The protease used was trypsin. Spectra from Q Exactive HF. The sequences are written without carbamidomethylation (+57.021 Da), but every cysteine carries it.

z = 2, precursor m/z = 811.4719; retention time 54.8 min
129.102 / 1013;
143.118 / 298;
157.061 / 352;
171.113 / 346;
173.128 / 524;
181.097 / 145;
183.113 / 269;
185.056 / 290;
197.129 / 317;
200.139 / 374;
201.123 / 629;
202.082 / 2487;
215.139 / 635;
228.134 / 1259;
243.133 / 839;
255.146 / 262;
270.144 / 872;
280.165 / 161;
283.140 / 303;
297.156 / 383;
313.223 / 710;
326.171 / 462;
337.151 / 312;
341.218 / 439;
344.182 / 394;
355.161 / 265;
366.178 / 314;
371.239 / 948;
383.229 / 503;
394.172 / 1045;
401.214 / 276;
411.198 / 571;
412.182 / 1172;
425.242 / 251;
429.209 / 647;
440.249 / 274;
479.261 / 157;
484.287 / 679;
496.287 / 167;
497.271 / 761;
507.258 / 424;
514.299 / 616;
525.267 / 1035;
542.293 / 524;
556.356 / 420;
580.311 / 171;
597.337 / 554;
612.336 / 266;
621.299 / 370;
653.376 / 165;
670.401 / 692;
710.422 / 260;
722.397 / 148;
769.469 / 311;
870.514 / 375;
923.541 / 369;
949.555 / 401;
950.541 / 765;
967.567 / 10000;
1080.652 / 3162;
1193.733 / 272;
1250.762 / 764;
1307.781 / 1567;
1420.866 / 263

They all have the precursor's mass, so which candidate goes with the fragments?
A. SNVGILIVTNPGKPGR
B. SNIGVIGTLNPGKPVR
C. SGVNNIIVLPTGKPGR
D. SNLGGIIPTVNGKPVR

D, that is, SNLGGIIPTVNGKPVR. b and y ion matches: 2 for A, 6 for B, 0 for C and 15 for D.

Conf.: 99%
Assignments:
ion	m/z
y9	967.567
y10	1080.652
b2	202.082
y13	1307.781
internal NL	228.134
b5-NH3	412.182
b6-NH3	525.267
y3	371.239
y9-NH3	950.541
y12	1250.762
y6	670.401
y9(2+)	484.287
b5	429.209
internal TV	201.123
a6	514.299
b5-H2O	411.198
internal PTVNGK	597.337
internal TV-CO	173.128
b6	542.293
internal LGGI	341.218
y5	556.356
y9-H2O	949.555
b3-H2O	297.156
y8	870.514
internal NL-CO	200.139
internal LG	171.113
internal PV	197.129
y7	769.469
internal LG-CO	143.118
b2-NH3	185.056
a5	401.214
y11	1193.733
internal TV-H2O	183.113
b4-NH3	355.161
y14	1420.866
y6-NH3	653.376